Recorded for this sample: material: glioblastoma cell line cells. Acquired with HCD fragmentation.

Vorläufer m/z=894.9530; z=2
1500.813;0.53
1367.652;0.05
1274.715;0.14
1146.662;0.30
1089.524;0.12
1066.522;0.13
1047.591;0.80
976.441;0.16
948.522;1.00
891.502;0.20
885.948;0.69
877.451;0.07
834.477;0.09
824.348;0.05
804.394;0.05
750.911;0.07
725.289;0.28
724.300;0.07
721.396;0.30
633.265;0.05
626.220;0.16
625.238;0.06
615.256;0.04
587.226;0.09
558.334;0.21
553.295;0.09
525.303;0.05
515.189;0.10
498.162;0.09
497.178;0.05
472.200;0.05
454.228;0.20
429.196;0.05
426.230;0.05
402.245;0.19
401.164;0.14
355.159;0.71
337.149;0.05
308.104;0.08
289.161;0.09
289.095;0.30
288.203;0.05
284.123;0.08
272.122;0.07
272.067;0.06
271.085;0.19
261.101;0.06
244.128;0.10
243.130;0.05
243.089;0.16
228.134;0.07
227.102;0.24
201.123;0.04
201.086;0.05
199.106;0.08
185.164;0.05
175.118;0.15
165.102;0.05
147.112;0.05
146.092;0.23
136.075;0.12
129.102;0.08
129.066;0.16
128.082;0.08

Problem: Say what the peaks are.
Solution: y1 +R 175.118; y2 +N 289.161; y3 +L 402.245; y5 +GV 558.334; y6 +Y 721.396; y7 +I 834.477; y8 +G 891.502; y9 +G 948.522; y10 +V 1047.591; y11 +V 1146.662; y12 +Q 1274.715; y14 +PE 1500.813; y14^2 750.911; b2 +QC[+57.0215] 289.095; b4 +PE 515.189; b2-18 271.085; b2-17 272.067; b4-18 497.178; b4-17 498.162; b5-18 625.238; b5-17 626.220; b6-18 724.300; b6-17 725.289; a2 261.101; precursor-18^2 885.948; PE-28 internal 199.106; PE internal 227.102; QV internal 228.134; PEQ-18 internal 337.149; PEQ internal 355.159; PEQV internal 454.228; PEQVV internal 553.295; Imm-Y 136.075

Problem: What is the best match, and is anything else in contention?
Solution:
#1 QC[+57.0215]PEQVVGGIYGVLNR: near certain, 99%

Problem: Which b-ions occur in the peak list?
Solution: b2 and b4.

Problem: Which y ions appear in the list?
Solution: y1, y2, y3, y5, y6, y7, y8, y9, y10, y11, y12 and y14.

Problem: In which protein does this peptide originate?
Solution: Elongation factor 2 (EEF2, P13639), residues 750 to 765.

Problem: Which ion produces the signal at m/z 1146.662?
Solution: At m/z 1146.662: y11, corresponding to the last 11 residues (VVGGIYGVLNR), charge 1+.